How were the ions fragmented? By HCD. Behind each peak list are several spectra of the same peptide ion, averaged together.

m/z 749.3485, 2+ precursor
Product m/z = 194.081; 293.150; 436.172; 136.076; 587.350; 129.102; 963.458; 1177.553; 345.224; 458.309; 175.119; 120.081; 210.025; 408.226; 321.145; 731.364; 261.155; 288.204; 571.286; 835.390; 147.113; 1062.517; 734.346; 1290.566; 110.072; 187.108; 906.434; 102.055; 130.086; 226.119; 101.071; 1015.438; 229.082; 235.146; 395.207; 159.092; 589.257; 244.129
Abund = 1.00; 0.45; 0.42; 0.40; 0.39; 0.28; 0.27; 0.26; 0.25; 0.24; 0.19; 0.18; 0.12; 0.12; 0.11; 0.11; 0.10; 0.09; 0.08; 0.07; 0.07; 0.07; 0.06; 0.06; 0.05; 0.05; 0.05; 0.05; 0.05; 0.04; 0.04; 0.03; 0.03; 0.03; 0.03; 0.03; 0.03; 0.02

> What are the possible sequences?
[Carboxymethyl]-YVDVGATYYFNK (confident, 99%)

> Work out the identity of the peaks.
{"y1": 147.113, "y2": 261.155, "y3": 408.226, "y4": 571.286, "y5": 734.346, "y6": 835.390, "y7": 906.434, "y8": 963.458, "y9": 1062.517, "y10": 1177.553, "b2": 321.145, "b3": 436.172, "y1-18": 129.102, "y1-17": 130.086, "y2-17": 244.129, "a1": 194.081, "a2": 293.150, "immonium F": 120.081, "immonium Y": 136.076}

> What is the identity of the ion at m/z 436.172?
Ion b3 is the peak at m/z 436.172: the first 3 residues (YVD), charge 1+.

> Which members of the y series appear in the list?
y1, y2, y3, y4, y5, y6, y7, y8, y9 and y10.

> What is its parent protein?
Putative outer membrane porin protein NmpC (nmpC, P21420), residues 316 to 327 (not unique: other genes encoding it, 1).

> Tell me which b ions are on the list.
b2 and b3.